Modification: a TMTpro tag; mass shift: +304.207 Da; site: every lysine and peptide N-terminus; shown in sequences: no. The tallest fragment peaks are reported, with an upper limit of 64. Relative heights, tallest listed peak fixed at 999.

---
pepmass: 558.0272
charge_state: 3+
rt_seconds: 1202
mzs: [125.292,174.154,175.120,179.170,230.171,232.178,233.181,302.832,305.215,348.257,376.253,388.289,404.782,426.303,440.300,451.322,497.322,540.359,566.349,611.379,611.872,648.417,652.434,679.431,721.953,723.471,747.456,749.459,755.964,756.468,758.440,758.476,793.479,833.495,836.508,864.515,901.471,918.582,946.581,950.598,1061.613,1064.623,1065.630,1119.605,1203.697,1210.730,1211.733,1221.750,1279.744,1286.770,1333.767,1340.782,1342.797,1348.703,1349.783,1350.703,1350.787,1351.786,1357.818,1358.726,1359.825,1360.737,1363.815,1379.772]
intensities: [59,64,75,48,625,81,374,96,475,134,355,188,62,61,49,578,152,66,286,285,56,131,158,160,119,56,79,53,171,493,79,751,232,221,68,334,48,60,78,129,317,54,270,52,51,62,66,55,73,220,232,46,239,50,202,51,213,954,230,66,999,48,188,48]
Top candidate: AKANLDK (99%)
Mods: only the fixed ones | Mass error: +5.8 ppm | Bond coverage: 6 of 6 | Protein: Myosin-11 (Myh11, O08638) | Protein positions: 1218-1224 | Protein's organism: Mus musculus | Observed mass: 1671.060 Da | Order taken from the database: none
Explained peaks:
451.322 → y1
566.349 → y2
679.431 → y3
793.479 → y4
864.515 → y5
376.253 → b1
404.782 → b2^2
440.300 → b3^2
497.322 → b4^2
1221.750 → b6
611.379 → b6^2
348.257 → a1
305.215 → intact tag

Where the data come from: This sample is of Mus musculus origin. The sample: run type: fraction series; material: white adipose tissue; fraction: basic pH reverse phase fraction 34. The proteins underwent trypsin digestion. Precursors were fragmented using HCD; instrument: Q Exactive HF.